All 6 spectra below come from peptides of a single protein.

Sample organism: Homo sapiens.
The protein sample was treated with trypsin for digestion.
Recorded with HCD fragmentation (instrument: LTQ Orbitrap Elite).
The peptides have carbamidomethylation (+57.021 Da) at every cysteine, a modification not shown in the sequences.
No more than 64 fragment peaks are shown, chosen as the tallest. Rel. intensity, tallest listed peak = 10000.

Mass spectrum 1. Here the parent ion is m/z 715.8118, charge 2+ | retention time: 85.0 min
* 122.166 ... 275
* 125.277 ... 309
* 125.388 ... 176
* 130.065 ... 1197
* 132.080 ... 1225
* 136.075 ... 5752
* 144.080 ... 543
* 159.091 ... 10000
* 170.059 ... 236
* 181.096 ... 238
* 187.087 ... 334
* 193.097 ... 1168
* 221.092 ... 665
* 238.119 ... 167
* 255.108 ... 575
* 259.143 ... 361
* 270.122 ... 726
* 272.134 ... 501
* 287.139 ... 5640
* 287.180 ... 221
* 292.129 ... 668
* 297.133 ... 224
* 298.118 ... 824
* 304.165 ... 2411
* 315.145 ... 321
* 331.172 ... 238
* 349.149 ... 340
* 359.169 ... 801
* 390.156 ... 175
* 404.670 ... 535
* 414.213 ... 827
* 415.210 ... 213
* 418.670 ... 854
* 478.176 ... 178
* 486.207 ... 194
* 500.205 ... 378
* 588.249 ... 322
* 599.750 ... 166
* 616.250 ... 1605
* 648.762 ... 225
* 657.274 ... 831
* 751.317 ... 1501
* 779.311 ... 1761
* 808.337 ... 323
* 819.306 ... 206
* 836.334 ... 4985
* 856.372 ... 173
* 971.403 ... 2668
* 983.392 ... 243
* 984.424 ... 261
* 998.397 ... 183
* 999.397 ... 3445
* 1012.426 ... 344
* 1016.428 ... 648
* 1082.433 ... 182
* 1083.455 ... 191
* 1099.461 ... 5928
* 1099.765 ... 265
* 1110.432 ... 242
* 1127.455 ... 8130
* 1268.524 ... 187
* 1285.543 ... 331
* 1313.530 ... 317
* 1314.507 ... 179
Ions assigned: 304.17 (y2); 272.13 (b2); 359.17 (b3); 616.25 (b5); 779.31 (b6); 390.16 (b6 2+); 836.33 (b7); 418.67 (b7 2+); 999.40 (b8); 500.21 (b8 2+); 1127.46 (b9); 1313.53 (b10); 657.27 (b10 2+); 414.21 (y3-H2O); 255.11 (b2-NH3); 819.31 (b7-NH3); 1110.43 (b9-NH3); 648.76 (b10-NH3 2+); 331.17 (a3); 751.32 (a6); 808.34 (a7); 971.40 (a8); 1099.46 (a9); 1285.54 (a10); 193.10 (int YG-CO); 221.09 (int YG); 292.13 (int YQ); 315.15 (int QW); 349.15 (int GYQ); 478.18 (int PCYG); 136.08 (immonium Y); 159.09 (immonium W)
Ranking:
1. DRSPCYGYQWV | almost certain

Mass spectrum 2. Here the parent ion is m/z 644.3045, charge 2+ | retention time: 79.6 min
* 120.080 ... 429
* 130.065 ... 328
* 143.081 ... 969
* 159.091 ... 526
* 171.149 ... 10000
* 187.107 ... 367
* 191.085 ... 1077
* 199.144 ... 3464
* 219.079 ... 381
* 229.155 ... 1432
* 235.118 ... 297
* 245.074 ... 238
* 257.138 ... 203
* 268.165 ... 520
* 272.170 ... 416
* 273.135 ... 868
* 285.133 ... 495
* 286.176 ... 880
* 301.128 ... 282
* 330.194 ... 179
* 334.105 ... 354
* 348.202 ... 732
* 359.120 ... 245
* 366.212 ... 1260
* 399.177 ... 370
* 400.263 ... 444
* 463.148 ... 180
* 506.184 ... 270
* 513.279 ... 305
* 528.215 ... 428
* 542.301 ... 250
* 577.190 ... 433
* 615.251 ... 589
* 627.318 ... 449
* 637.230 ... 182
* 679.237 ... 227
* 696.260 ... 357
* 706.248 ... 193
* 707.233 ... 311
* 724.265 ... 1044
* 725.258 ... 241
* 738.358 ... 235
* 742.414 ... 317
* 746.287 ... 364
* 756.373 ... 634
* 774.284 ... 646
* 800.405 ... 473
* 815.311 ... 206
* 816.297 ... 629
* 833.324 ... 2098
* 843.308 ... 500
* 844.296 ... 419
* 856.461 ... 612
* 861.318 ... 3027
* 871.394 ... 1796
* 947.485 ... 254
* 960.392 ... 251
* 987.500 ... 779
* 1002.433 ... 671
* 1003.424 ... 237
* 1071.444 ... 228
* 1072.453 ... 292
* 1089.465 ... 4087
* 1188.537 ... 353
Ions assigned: 229.16 (y2); 366.21 (y3); 513.28 (y4); 756.37 (y6); 871.39 (y7); 1002.43 (y8); 1089.47 (y9); 1188.54 (y10); 199.14 (b2); 286.18 (b3); 348.20 (y3-H2O); 738.36 (y6-H2O); 268.17 (b3-H2O); 171.15 (a2); 187.11 (int VS); 191.09 (int SM-CO); 219.08 (int SM); 235.12 (int HP); 257.14 (int FH-CO); 285.13 (int FH); 334.11 (int SMD); 359.12 (int DEN); 399.18 (int NFH); 463.15 (int SMDE); 120.08 (immonium F)
Ranking:
1. VVSMDENFHPL | almost certain

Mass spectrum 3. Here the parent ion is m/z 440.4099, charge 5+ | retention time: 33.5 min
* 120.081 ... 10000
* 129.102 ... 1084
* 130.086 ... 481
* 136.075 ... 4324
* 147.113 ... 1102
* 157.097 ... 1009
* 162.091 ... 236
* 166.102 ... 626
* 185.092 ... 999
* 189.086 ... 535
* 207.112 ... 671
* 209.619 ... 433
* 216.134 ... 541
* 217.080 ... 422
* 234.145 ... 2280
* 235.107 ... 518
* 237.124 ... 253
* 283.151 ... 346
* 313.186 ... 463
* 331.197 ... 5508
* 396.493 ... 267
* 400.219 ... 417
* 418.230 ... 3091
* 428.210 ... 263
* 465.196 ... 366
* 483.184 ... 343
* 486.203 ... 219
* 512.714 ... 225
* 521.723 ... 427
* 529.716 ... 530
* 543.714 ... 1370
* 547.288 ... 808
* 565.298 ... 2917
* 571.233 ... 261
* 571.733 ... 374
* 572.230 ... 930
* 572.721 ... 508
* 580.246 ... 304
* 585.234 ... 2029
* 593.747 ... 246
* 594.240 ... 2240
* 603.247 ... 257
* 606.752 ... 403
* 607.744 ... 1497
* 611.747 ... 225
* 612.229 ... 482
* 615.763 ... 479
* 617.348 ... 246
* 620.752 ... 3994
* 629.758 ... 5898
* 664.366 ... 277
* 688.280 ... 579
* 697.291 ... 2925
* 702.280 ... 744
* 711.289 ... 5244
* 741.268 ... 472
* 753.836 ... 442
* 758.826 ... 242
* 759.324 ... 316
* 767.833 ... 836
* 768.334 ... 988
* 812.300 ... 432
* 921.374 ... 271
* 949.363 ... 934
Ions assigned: 147.11 (y1); 234.15 (y2); 331.20 (y3); 166.10 (y3 2+); 418.23 (y4); 209.62 (y4 2+); 565.30 (y5); 283.15 (y5 2+); 664.37 (y6); 217.08 (b2); 483.18 (b4); 612.23 (b5); 741.27 (b6); 812.30 (b7); 949.36 (b8); 543.71 (b9 2+); 594.24 (b10 2+); 396.49 (b10 3+); 629.76 (b11 2+); 711.29 (b12 2+); 767.83 (b13 2+); 129.10 (y1-H2O); 130.09 (y1-NH3); 216.13 (y2-H2O); 313.19 (y3-H2O); 157.10 (y3-H2O 2+); 400.22 (y4-H2O); 547.29 (y5-H2O); 585.23 (b10-H2O 2+); 620.75 (b11-H2O 2+); 702.28 (b12-H2O 2+); 758.83 (b13-H2O 2+); 189.09 (a2); 921.37 (a8); 185.09 (int SP); 207.11 (int AY-CO); 235.11 (int AY); 120.08 (immonium F); 136.08 (immonium Y); 759.32 (b13-H2O 2+ iso1); 768.33 (b13 2+ iso1)
Ranking:
1. SEEHEEAHHTAYLVFSPSK | almost certain

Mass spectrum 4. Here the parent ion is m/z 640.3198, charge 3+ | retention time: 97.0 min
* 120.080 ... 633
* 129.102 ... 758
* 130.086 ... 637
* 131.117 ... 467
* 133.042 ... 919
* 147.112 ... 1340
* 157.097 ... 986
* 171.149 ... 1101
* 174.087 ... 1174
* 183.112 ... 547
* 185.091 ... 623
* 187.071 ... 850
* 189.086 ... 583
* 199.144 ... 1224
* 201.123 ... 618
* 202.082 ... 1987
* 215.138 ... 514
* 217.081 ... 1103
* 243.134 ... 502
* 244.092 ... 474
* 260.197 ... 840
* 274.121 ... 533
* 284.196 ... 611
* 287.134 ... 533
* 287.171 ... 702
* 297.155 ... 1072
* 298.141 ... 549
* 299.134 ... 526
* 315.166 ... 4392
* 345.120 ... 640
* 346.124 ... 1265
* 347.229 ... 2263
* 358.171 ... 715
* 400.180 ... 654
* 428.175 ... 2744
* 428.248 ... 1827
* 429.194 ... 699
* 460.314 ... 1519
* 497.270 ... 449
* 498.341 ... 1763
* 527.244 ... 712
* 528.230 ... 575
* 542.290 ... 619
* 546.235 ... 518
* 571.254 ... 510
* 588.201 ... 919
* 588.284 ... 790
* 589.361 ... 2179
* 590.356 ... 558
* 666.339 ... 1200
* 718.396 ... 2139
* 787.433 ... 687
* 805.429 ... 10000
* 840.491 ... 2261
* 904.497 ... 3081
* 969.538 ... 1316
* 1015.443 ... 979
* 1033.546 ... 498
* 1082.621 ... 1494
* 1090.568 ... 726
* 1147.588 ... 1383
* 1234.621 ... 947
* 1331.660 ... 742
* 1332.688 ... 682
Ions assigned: 147.11 (y1); 260.20 (y2); 347.23 (y3); 460.31 (y4); 589.36 (y5); 718.40 (y6); 805.43 (y7); 904.50 (y8); 1033.55 (y9); 1090.57 (y10); 1147.59 (y11); 1234.62 (y12); 1331.66 (y13); 666.34 (y13 2+); 202.08 (b2); 315.17 (b3); 428.25 (b4); 588.28 (b5); 1015.44 (b10); 129.10 (y1-H2O); 130.09 (y1-NH3); 787.43 (y7-H2O); 297.16 (b3-H2O); 298.14 (b3-NH3); 571.25 (b5-NH3); 174.09 (a2); 287.17 (a3); 157.10 (int PS-CO); 183.11 (int SL-H2O); 185.09 (int PS); 187.07 (int GE); 189.09 (int SE-CO); 201.12 (int SL); 215.14 (int EL-CO); 217.08 (int SE); 243.13 (int EL); 244.09 (int GGE); 274.12 (int LC); 299.13 (int PSGG); 345.12 (int CPS); 346.12 (int SEE); 428.18 (int PSGGE); 527.24 (int PSGGEV); 133.04 (immonium C(cam))
Ranking:
1. NSLLCPSGGEVSEELSLK | almost certain

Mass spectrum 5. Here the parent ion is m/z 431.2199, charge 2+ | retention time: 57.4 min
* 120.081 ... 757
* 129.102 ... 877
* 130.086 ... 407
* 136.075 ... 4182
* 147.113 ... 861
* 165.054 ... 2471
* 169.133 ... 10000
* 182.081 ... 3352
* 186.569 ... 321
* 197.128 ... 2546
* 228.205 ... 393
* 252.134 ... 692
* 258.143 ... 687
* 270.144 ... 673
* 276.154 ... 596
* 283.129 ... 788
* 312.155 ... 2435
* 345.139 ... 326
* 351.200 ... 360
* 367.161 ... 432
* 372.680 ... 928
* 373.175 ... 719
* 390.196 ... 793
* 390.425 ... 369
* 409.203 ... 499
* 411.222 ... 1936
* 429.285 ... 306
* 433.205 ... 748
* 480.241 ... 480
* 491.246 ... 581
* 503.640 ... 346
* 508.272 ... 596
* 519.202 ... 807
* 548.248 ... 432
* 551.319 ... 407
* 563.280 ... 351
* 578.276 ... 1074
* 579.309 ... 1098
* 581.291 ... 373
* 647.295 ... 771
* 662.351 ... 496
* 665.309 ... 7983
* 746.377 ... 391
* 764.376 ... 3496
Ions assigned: 147.11 (y1); 276.15 (y2); 390.20 (y3); 491.25 (y4); 578.28 (y5); 665.31 (y6); 764.38 (y7); 197.13 (b2); 129.10 (y1-H2O); 130.09 (y1-NH3); 258.14 (y2-H2O); 373.18 (y3-NH3); 647.30 (y6-H2O); 169.13 (a2); 345.14 (int TNE)
Ranking:
1. PVSSTNEK | almost certain

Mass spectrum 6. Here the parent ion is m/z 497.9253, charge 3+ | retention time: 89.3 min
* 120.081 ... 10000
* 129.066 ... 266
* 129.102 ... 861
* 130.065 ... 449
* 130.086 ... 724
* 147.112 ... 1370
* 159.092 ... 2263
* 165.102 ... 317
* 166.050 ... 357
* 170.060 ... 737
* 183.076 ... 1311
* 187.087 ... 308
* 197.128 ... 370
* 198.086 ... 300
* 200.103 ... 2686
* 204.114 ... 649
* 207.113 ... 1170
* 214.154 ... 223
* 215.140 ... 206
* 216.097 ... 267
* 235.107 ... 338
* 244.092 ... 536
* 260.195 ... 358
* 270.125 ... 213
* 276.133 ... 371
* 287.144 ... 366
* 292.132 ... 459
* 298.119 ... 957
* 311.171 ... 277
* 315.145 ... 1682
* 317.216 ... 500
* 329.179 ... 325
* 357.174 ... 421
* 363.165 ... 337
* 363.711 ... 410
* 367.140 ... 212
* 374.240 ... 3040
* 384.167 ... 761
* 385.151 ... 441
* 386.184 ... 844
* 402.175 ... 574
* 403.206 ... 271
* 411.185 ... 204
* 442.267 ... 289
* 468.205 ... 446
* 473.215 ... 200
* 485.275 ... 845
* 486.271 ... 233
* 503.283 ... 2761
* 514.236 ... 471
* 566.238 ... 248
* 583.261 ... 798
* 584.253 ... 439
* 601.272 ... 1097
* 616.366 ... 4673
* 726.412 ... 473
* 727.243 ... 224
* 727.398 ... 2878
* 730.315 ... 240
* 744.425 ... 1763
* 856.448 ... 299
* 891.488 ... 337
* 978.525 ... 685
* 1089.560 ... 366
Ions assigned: 147.11 (y1); 260.20 (y2); 317.22 (y3); 374.24 (y4); 503.28 (y5); 616.37 (y6); 744.43 (y7); 891.49 (y8); 978.53 (y9); 200.10 (b2); 386.18 (b3); 514.24 (b4); 601.27 (b5); 129.10 (y1-H2O); 130.09 (y1-NH3); 485.28 (y5-H2O); 726.41 (y7-H2O); 727.40 (y7-NH3); 363.71 (y7-H2O 2+); 1089.56 (y10-NH3); 183.08 (b2-NH3); 583.26 (b5-H2O); 198.09 (int QS-H2O); 207.11 (int SF-CO); 216.10 (int QS); 235.11 (int SF); 244.09 (int EGG); 276.13 (int FQ); 315.15 (int QW); 357.17 (int LEGG); 363.17 (int QSF); 384.17 (int WQS-H2O); 402.18 (int WQS); 120.08 (immonium F); 159.09 (immonium W)
Ranking:
1. AQWQSFQLEGGLK | almost certain

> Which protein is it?
Alpha-2-macroglobulin (A2M, P01023).

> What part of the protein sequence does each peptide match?
VVSMDENFHPL (148-158), AQWQSFQLEGGLK (176-188), DRSPCYGYQWV (427-437), SEEHEEAHHTAYLVFSPSK (438-456), PVSSTNEK (657-664), NSLLCPSGGEVSEELSLK (917-934).

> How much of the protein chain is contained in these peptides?
5%, that is 80 of 1474 residues.